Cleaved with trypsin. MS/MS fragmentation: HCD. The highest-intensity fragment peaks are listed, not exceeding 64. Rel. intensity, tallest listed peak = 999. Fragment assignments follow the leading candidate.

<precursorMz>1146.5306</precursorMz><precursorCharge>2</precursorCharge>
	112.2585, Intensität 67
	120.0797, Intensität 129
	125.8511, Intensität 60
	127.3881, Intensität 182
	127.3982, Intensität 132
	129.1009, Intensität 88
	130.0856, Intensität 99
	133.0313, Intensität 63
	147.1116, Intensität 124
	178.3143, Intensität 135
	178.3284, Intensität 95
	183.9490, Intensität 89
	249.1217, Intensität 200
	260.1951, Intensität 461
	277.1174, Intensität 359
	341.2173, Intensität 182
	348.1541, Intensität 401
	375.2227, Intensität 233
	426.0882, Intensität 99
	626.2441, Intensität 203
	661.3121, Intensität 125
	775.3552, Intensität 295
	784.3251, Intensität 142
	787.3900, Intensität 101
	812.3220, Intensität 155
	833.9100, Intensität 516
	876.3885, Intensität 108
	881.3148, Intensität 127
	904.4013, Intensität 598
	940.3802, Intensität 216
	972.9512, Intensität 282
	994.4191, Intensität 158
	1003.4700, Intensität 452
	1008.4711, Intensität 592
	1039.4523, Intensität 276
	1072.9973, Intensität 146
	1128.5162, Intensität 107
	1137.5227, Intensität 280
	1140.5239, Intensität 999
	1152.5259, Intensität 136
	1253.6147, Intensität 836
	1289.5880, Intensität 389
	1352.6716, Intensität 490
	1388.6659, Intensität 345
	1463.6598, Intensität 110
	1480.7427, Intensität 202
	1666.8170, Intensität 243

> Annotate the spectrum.
* 147.1116 = y1 +K
* 260.1951 = y2 +L
* 375.2227 = y3 +D
* 661.3121 = y6 +GND
* 775.3552 = y7 +N
* 904.4013 = y8 +E
* 1003.4700 = y9 +V
* 1140.5239 = y10 +H
* 1253.6147 = y11 +L
* 1352.6716 = y12 +V
* 1480.7427 = y13 +Q
* 1666.8170 = y14 +W
* 833.9100 = y14++
* 972.9512 = y16++ +YD
* 1008.4711 = y17++ +A
* 1072.9973 = y18++ +E
* 277.1174 = b2 +FE
* 348.1541 = b3 +A
* 626.2441 = b5 +YD
* 812.3220 = b6 +W
* 940.3802 = b7 +Q
* 1039.4523 = b8 +V
* 1152.5259 = b9 +L
* 1289.5880 = b10 +H
* 1388.6659 = b11 +V
* 129.1009 = y1-H2O
* 130.0856 = y1-NH3
* 249.1217 = a2
* 784.3251 = a6
* 1137.5227 = precursor-H2O++
* 341.2173 = internal QVL
* 120.0797 = immonium F

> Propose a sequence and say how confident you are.
FEAYDWQVLHVENGNDDLK
Est. probability: 0.99

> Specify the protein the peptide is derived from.
Transketolase (AAT19DRAFT_15631, A0A2T0A7S1, Rhodotorula toruloides), residues 210 to 228; it is shared, with other genes numbering 3.

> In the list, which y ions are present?
y1, y2, y3, y6, y7, y8, y9, y10, y11, y12, y13, y14, y16, y17 and y18.

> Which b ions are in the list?
b2, b3, b5, b6, b7, b8, b9, b10 and b11.